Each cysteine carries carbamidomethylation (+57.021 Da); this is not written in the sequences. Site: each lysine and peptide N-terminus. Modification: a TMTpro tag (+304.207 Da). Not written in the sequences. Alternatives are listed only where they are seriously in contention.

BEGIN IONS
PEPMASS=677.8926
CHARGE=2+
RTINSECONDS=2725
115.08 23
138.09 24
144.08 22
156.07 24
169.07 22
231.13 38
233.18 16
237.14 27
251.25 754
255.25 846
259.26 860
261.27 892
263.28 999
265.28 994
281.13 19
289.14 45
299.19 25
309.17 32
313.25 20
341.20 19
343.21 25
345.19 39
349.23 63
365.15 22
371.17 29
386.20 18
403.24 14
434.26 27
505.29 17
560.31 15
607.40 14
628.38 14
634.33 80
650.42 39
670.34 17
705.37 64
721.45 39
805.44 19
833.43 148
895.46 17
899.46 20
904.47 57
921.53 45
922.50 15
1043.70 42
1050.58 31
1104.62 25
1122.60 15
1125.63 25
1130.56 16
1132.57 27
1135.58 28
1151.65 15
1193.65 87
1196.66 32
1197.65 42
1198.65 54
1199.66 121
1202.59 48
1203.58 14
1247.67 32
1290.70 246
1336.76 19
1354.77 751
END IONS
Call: EAEAQAK [highly likely]
Modified residues: only the fixed ones
Elemental formula: C46[13C]14H101N11[15N]4O19
Organism: Cricetulus griseus
Identified fragments: 1354.77: parent | 833.43: b5 | 634.33: b3 | 705.37: b4 | 904.47: b6 | 921.53: y6 | 721.45: y4 | 650.42: y3 | 434.26: b1 | 505.29: b2

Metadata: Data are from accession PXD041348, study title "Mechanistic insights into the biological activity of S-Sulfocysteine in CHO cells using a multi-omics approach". The sample was prepared from Cricetulus griseus. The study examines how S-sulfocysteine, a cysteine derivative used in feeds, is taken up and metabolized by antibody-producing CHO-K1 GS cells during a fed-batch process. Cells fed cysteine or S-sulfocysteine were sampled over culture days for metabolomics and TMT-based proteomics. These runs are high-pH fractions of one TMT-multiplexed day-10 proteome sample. Sample conditions: run type: fraction series; strain: CHO-K1 GS; material: cells; extract: tryptic peptides, high pH reversed-phase fraction; fraction: fraction 2. Protease used: trypsin. Spectra from timsTOF Pro.